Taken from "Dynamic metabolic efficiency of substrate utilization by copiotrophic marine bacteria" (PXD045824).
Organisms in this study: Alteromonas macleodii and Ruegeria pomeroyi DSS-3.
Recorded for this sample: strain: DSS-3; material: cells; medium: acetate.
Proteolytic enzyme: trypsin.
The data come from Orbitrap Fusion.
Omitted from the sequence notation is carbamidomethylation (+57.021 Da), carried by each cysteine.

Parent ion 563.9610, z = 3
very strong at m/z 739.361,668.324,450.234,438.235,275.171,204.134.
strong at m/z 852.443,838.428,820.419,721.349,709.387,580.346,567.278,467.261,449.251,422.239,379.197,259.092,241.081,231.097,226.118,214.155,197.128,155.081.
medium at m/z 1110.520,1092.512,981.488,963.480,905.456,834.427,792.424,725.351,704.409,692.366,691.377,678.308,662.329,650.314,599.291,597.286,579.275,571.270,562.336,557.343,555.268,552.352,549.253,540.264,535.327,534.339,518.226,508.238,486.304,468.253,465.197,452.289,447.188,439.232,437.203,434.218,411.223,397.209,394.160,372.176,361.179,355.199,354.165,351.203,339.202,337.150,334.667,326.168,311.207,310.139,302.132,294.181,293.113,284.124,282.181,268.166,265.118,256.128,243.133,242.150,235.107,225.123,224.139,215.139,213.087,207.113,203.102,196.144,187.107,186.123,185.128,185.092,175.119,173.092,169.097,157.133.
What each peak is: y2 +GK (204.134), y3 +A (275.171), y4 +Y (438.235), y5 +E (567.278), y6 +T (668.324), y6^2 (334.667), y7 +A (739.361), y8 +L (852.443), y9 +E (981.488), y10 +E (1110.520), b2 +QI (242.150), b5 +GPA (467.261), b6 +L (580.346), b7 +E (709.387), b8 +E (838.428), y2-H2O (186.123), y2-NH3 (187.107), y6-H2O (650.314), y7-H2O (721.349), y7-H2O^2 (361.179), y8-H2O (834.427), y9-H2O (963.480), y10-H2O (1092.512), b2-H2O (224.139), b2-NH3 (225.123), b4-NH3 (379.197), b5-H2O (449.251), b5-NH3 (450.234), b6-H2O (562.336), b7-H2O (691.377), b7-NH3 (692.366), b8-H2O (820.419), a2 (214.155), a6 (552.352), internal GP (155.081), internal AL-CO (157.133), internal PA (169.097), internal AT (173.092), internal AL (185.128), internal TE-CO (203.102), internal YA-CO (207.113), internal TE-H2O (213.087), internal LE-CO (215.139), internal GPA (226.118), internal TE (231.097), internal YA (235.107), internal EE-H2O (241.081), internal LE (243.133), internal EE (259.092), internal EY-CO (265.118), internal IGP (268.166), internal PAL (282.181), internal ATE-H2O (284.124), internal EY (293.113), internal ATE (302.132), internal IGPA (339.202), internal LEE-H2O (354.165), internal LEE (372.176), internal TEY (394.160), internal PALE (411.223), internal ATEY (465.197), internal PALEE (540.264)
Peptide matches:
1. QIGPALEELATEYAGK (firm)
Modified residues: none | Chemical formula: C75H120N18O26 | Theoretical neutral mass: 1688.8621 Da | Error: -0.6 ppm | Matched intensity: 79% | Backbone bonds with an ion: 11 of 15 | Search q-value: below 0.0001 | Taxon: Ruegeria pomeroyi | Measured neutral mass: 1688.861 Da | Order not fixed by the main ion series: Q1-I2, G3-A5, G15-K16